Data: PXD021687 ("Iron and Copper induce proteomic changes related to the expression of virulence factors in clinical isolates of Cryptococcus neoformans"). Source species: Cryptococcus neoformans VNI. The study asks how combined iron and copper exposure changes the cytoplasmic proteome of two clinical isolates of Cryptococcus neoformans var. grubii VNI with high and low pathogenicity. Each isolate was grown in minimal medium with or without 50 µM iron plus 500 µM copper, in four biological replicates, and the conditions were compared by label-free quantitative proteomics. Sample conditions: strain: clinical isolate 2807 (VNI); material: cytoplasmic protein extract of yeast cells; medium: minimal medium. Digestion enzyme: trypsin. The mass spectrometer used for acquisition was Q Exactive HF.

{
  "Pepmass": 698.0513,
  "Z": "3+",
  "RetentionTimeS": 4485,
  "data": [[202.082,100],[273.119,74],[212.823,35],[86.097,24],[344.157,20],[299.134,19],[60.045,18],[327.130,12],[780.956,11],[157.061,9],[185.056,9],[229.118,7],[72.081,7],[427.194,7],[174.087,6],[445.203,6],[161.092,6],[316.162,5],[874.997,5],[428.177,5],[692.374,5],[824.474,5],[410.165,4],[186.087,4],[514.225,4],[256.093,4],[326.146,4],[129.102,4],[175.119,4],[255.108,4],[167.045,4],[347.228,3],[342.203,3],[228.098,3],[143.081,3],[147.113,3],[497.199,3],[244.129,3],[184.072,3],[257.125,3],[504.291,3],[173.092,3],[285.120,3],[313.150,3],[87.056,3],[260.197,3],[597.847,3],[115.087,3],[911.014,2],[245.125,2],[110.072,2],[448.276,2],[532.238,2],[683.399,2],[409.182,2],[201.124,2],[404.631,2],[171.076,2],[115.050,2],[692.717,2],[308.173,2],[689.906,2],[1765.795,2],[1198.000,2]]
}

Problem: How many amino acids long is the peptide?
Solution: It contains 21 residues.

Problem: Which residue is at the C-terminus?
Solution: It is lysine (K).

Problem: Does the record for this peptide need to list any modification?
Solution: No, none to report.

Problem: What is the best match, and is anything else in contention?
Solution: SNAATSPVGIHPSNVVITSLK
P(correct): 99%

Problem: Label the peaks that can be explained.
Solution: 202.08 [b2+] | 273.12 [b3+] | 86.10 [Imm-L/I] | 344.16 [b4+] | 299.13 [PSN internal] | 60.05 [a1+] | 327.13 [b4-NH3+] | 780.96 [y15++] | 185.06 [b2-NH3+] | 72.08 [Imm-V] | 427.19 [b5-H2O+] | 174.09 [a2+] | 445.20 [b5+] | 316.16 [a4+] | 875.00 [y17++] | 428.18 [b5-NH3+] | 692.37 [parent-NH3+++] | 824.47 [y16++] | 186.09 [NA internal] | 514.23 [b6-H2O+] | 256.09 [b3-NH3+] | 326.15 [b4-H2O+] | 129.10 [y1-H2O+] | 255.11 [b3-H2O+] | 347.23 [y3+] | 143.08 [AA internal] | 147.11 [y1+] | 244.13 [AAT internal] | 184.07 [b2-H2O+] | 257.13 [NAA internal] | 504.29 [PVGIH internal] | 173.09 [AT internal] | 87.06 [Imm-N] | 260.20 [y2+] | 597.85 [y11++] | 115.09 [AA-CO internal] | 245.13 [a3+] | 110.07 [Imm-H] | 448.28 [y4+] | 532.24 [b6+] | 201.12 [SL internal] | 308.17 [GIH internal]

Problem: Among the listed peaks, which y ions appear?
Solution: y1, y2, y3, y4, y11, y15, y16 and y17.

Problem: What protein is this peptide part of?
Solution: Large subunit ribosomal protein L24 (CNAG_04021, J9VPA5), residues 89 to 109.

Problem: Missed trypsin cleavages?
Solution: No missed cleavages.

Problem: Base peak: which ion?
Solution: You are looking at b2+ at m/z 202.082, which corresponds to the first 2 residues (SN), charge 1+.